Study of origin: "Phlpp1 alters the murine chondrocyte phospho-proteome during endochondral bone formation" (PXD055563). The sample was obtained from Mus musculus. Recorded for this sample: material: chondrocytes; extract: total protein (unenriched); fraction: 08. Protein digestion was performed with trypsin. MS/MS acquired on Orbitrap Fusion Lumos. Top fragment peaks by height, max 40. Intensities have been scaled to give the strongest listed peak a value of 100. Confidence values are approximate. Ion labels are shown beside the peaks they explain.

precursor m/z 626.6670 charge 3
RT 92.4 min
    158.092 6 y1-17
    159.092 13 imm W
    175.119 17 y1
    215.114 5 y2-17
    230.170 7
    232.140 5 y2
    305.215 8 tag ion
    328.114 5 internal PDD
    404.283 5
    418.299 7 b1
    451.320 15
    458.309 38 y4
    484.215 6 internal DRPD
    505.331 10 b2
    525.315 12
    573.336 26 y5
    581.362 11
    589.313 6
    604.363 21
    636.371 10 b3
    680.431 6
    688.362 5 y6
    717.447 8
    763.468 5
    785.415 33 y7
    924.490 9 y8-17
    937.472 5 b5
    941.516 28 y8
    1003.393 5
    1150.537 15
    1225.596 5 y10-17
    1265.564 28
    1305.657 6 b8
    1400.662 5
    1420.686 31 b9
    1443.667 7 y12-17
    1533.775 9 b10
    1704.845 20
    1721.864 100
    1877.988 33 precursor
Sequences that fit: {"[TMTpro]-LSMWDRPDDLIGR": "confident"}
PTMs: a TMTpro tag on the N-terminus
Chemical formula: C76[13C]7H133N21[15N]2O24S
Error: +0.1 ppm
Intensity explained: 55%
Cleavages seen: 11 of 12
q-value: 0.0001
Protein's organism: Mus musculus
Order taken from the database: W4-D5